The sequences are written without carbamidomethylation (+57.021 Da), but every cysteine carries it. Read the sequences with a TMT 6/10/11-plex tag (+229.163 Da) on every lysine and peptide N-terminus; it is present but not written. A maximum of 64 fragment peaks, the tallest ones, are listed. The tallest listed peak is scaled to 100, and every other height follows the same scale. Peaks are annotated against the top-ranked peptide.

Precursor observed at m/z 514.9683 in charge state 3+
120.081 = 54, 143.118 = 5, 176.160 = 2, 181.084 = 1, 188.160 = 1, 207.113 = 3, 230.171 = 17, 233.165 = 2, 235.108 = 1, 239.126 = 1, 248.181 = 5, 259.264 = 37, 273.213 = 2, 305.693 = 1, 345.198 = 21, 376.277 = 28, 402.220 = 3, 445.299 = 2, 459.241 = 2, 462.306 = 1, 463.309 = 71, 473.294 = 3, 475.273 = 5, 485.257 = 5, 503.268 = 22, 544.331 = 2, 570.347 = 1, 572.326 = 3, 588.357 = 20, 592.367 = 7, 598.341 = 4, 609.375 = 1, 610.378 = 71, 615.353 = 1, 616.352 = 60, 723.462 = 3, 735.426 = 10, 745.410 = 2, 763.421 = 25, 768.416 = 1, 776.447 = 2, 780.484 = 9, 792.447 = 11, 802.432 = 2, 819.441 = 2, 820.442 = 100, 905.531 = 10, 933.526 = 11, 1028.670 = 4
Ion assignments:
120.081 imm. F
207.113 int FS-CO
230.171 intact tag
235.108 int FS
305.693 y3^2+
345.198 b1
376.277 y1
402.220 b2
445.299 y2-H2O
463.309 y2
475.273 a3
485.257 b3-H2O
503.268 b3
588.357 a4
592.367 y3-H2O
598.341 b4-H2O
610.378 y3
616.352 b4
723.462 y4
735.426 a5
745.410 b5-H2O
763.421 b5
780.484 y5
792.447 a6
802.432 b6-H2O
820.442 b6
905.531 a7
933.526 b7
Peptide call: N[+0.9840]GTLFGIFSK (0.99)
Elemental formula: C67[13C]8H117N13[15N]2O19
Calculated mass: 1541.8859 Da
Backbone bonds with an ion: 9 of 9
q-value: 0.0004
From protein: Aspartate-proton symporter (yveA, O07002)
Residues: 323-332
Organism: Bacillus subtilis
Neutral mass: 1541.883 Da

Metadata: Sample: Bacillus subtilis PY79. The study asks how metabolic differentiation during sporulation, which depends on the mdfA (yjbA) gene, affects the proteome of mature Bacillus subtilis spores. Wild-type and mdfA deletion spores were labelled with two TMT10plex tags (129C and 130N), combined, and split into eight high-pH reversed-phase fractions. Sample details: strain: PY79; material: mature spores; extract: high pH reversed-phase peptide fraction; fraction: 7. Peptides were produced with trypsin as the protease. Which instrument? Orbitrap Fusion.